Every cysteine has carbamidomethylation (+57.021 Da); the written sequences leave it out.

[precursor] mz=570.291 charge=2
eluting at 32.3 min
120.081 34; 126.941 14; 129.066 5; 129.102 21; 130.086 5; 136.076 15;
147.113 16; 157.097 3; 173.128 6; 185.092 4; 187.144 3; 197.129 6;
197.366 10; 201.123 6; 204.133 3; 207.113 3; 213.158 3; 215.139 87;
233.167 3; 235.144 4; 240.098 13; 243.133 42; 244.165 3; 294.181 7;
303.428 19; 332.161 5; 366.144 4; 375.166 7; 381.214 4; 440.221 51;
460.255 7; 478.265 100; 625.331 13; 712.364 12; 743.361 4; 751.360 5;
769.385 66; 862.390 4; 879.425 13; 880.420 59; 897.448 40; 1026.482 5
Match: LEQGSFPSFK
Conf.: very strong
Could also be: none in contention
Modified residues: none
Formula: C53H78N12O16
Order taken from the database: none
Peak identities:
imm(F): 120.08
y1-H2O: 129.10
y1-NH3: 130.09
y1: 147.11
int(PS-CO): 157.10
int(PS): 185.09
a2: 215.14
b2: 243.13
y2: 294.18
int(SFP): 332.16
y3: 381.21
y8-H2O(2+): 440.22
y4-H2O: 460.26
y4: 478.27
y5: 625.33
y6: 712.36
y7: 769.39
y8-H2O: 879.43
y8-NH3: 880.42
y8: 897.45
y9: 1026.48

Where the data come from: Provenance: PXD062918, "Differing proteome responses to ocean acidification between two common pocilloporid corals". Sample source (organism): Stylophora pistillata. Proteolytic enzyme: trypsin. Peptide fragmentation: HCD.